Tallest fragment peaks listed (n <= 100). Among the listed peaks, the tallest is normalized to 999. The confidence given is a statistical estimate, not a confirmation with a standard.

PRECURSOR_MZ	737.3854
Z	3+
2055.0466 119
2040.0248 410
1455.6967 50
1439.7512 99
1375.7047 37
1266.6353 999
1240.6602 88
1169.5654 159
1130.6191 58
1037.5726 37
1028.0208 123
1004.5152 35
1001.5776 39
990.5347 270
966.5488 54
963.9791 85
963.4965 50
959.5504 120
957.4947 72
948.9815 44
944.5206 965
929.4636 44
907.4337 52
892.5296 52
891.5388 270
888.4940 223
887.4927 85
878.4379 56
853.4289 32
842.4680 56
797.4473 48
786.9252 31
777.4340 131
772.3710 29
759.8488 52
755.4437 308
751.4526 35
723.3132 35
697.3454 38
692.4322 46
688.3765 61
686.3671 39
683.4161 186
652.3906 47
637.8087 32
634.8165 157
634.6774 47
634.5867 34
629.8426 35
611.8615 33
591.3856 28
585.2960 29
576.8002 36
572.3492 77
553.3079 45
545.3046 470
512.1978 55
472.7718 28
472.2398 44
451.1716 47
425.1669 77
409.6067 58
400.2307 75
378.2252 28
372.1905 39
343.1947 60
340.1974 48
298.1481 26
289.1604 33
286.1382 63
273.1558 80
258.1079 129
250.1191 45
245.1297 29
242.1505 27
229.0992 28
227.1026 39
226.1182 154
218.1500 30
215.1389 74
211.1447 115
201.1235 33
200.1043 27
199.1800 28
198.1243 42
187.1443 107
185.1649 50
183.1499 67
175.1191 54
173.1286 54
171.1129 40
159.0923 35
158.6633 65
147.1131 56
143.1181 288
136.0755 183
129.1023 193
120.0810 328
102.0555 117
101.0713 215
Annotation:
m/z 175.12: y1
m/z 545.30: y5
m/z 273.16: y5++
m/z 755.44: y7
m/z 378.23: y7++
m/z 842.47: y8
m/z 957.49: y9
m/z 1169.57: y11
m/z 585.30: y11++
m/z 1266.64: y12
m/z 2040.02: y18
m/z 171.11: b1
m/z 286.14: b2
m/z 797.45: b6
m/z 944.52: b7
m/z 472.77: b7++
m/z 1455.70: b12
m/z 143.12: a1
m/z 183.15: internal PL-CO
m/z 211.14: internal PL
m/z 245.13: internal FP
m/z 425.17: internal PPDD
m/z 512.20: internal PPDDS
m/z 102.06: immonium E
m/z 120.08: immonium F
Match: [+57.0215]-IDELRLFPPDDSPLPVSSR
Probability: 0.80
Competing matches: ID[+57.0215]ELRLFPPDDSPLPVSSR, 0.05
Positional isomers that this scan does not fully resolve.
Protein match: Serine/arginine-rich splicing factor 11 (SRSF11, Q05519)
Species: Homo sapiens

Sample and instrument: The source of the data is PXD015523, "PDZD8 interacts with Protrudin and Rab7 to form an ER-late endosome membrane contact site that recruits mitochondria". The biological source of the sample is Homo sapiens. Enzyme: trypsin. Analysis was carried out on Q Exactive Plus. Where isotope peaks gave a fragment's charge, it was converted to its singly charged m/z.